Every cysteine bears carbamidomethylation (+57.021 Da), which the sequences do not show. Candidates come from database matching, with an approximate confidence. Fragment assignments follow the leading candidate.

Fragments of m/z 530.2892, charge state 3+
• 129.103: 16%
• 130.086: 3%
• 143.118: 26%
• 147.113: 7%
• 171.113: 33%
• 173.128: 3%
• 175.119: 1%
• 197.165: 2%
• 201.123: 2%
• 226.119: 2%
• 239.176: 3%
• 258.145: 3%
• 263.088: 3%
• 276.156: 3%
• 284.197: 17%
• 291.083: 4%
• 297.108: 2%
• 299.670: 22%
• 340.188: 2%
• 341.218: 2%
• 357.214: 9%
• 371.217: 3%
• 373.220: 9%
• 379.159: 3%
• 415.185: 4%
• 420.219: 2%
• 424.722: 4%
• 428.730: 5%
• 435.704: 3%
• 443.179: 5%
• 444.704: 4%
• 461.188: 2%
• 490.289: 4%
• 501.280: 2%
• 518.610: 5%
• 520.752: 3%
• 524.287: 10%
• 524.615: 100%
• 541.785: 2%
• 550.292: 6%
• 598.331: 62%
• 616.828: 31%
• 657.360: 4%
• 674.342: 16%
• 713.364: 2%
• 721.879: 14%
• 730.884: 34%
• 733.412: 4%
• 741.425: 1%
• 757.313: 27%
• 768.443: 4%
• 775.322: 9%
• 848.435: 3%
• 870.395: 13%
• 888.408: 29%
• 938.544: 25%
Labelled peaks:
- y1 +K, 147.113
- y2 +E, 276.156
- y4 +TI, 490.289
- y6 +KD, 733.412
- y7 +D, 848.435
- y7^2, 424.722
- y10^2 +LRD, 616.828
- y11^2 +D, 674.342
- y12^2 +L, 730.884
- b3 +KLD, 357.214
- b6 +LRD, 741.425
- b6^2, 371.217
- b7^2 +D, 428.730
- b9^2 +KD, 550.292
- b11^2 +TI, 657.360
- b12^2 +E, 721.879
- y1-H2O, 129.103
- y1-NH3, 130.086
- y2-H2O, 258.145
- b3-NH3, 340.188
- b7-NH3^2, 420.219
- b12-NH3^2, 713.364
- parent-H2O^3, 524.287
- parent-NH3^3, 524.615
Candidates, best first:
- KLDLRDDKDTIEK, very high
Elemental formula: C67H117N19O25 | Calculated monoisotopic mass: 1587.8468 Da | Error: -0.6 ppm | Intensity explained: 46% | Bonds covered: 8 of 12 | Neutral mass: 1587.846 Da | Order not shown by the fragments: L4-D6, K8-D9, T10-I11

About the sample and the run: The biological material was derived from Homo sapiens. These are HCD spectra.